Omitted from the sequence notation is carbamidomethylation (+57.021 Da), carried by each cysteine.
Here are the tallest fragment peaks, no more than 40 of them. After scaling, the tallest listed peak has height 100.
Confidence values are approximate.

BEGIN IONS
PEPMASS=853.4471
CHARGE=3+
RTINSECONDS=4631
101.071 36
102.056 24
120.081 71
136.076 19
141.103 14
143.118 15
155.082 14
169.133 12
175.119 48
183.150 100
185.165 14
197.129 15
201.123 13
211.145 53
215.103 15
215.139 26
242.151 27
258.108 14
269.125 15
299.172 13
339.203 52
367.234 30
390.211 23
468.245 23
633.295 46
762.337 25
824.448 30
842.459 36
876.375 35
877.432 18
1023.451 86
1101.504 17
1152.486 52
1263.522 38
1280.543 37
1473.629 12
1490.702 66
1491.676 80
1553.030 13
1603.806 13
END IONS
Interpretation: QLGITSLELLPIQEFNENENTR (high, 99%)
Modifications: none
Molecular formula: C111H180N30O39
Theoretical neutral mass: 2557.3024 Da
Matched intensity: 77%
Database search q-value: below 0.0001
Protein match: Glycogen debranching protein GlgX (glgX, A0A0B7GWI8)
Measured neutral mass: 2557.319 Da
Order not fixed by the main ion series: Q1-L2, I4-E8, P11-I12, N18-E19, N20-T21
Ions assigned: 183.150 is int LP-CO, 1023.451 is y8, 120.081 is Imm-F, 1490.702 is y12, 211.145 is int LP, 1152.486 is y9, 339.203 is int PIQ, 175.119 is y1, 633.295 is y5, 1263.522 is y10-NH3, 1280.543 is y10, 101.071 is a1, 842.459 is b8, 876.375 is y7, 824.448 is b8-H2O, 242.151 is b2, 215.139 is int IT, 762.337 is y6, 102.056 is Imm-E, 468.245 is int PIQE, 390.211 is y3, 197.129 is int IT-H2O, 258.108 is int QE, 201.123 is int SL, 299.172 is b3

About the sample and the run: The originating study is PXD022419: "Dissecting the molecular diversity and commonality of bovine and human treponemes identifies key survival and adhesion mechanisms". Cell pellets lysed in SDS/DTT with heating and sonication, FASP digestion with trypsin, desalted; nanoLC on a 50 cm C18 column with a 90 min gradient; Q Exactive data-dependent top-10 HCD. Experimental condition: material: cell pellet. The protease here was trypsin. Measured on Q Exactive.